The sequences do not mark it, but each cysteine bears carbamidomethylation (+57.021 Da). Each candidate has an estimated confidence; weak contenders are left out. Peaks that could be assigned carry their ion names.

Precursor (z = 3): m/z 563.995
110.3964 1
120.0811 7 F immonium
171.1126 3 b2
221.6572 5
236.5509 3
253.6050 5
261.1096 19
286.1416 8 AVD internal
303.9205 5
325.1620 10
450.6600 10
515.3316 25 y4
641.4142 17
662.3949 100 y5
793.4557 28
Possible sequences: {"VAAFLAAVDAVFLNLR": "60%"}

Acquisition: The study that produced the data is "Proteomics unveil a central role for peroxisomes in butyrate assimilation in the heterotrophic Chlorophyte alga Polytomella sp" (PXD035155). Origin (species): Polytomella sp. SAG 198.80. Conditions of this sample: strain: SAG 198.80; material: cells; medium: HBP medium with butyrate (1 gC/L); time: exponential growth phase. Protein cleavage by trypsin. The instrument was Q Exactive HF.